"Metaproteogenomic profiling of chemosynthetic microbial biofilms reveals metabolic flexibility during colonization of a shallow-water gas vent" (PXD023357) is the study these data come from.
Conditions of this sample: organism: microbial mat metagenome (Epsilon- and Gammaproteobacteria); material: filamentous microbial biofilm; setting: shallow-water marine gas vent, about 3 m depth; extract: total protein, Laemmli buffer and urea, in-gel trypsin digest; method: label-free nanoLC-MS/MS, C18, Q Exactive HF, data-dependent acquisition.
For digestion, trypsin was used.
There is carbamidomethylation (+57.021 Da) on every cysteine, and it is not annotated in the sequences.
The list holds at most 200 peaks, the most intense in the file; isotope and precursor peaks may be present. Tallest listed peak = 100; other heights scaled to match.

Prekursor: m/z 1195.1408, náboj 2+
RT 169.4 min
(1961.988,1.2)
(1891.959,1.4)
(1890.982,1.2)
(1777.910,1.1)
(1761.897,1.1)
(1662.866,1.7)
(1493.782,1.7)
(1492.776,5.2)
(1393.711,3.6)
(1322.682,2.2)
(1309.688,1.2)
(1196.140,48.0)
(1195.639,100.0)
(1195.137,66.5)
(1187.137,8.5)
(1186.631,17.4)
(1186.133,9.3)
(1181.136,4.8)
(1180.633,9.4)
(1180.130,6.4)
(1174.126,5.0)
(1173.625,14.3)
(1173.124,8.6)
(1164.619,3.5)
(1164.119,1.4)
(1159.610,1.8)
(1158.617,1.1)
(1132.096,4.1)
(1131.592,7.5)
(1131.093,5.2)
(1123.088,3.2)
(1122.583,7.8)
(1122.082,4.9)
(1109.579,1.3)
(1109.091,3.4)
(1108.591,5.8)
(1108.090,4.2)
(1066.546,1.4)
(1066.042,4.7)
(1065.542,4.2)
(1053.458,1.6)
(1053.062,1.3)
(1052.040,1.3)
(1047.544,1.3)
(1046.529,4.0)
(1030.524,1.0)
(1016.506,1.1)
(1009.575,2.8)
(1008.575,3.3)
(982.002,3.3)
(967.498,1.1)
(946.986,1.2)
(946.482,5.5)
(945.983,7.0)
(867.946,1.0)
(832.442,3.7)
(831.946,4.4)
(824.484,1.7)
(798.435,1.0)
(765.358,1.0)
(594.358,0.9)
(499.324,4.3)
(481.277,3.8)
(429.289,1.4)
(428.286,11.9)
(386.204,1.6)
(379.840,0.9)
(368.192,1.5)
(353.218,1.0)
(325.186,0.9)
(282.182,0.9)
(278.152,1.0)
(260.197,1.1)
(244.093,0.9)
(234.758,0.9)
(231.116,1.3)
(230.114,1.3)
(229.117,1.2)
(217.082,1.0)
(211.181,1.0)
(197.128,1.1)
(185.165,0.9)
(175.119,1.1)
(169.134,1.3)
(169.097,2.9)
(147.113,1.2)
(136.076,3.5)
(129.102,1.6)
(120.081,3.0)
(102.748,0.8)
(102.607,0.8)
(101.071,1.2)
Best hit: not identified
Observed mass: 2388.267 Da